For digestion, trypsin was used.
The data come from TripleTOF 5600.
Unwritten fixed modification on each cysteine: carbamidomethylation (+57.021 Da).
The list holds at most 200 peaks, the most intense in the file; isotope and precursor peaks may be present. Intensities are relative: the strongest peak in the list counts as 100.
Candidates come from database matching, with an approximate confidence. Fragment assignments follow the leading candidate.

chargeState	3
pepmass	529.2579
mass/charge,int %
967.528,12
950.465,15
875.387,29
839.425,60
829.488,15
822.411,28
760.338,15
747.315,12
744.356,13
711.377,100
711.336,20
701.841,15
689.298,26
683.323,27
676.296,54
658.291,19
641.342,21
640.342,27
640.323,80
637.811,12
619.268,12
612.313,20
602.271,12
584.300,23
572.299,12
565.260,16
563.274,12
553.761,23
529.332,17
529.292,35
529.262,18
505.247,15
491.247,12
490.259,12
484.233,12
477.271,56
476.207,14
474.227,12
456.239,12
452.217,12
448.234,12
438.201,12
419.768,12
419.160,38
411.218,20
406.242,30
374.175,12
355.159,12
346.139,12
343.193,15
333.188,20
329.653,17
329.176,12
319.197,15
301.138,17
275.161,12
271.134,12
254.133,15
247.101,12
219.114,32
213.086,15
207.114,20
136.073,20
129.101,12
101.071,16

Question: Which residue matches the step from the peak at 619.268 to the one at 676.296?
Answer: Delta = 57.028; match: glycine (G) (residue mass 57.021).

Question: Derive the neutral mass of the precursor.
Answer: The neutral mass is 1584.752 Da, from (m/z − 1.00728) × 3.

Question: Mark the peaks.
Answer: 101.071 -> imm Q; 129.101 -> y_1-H2O; 136.073 -> imm Y; 219.114 -> a_2; 319.197 -> y_3; 355.159 -> b_4-CH4SO; 411.218 -> y_8-H2O++; 419.160 -> b_4; 477.271 -> y_5; 584.300 -> y_12++; 619.268 -> b_6; 640.323 -> y_6; 658.291 -> b_7-H2O; 676.296 -> b_7; 711.336 -> y_15-NH3++; 711.377 -> y_7; 822.411 -> y_8-NH3; 839.425 -> y_8; 875.387 -> b_9; 950.465 -> y_10-NH3

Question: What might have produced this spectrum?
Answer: M(ox)VGDVTGAQAYASTAK, probability 0.99

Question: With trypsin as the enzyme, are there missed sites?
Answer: There are none.

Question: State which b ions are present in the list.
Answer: b4, b6, b7 and b9.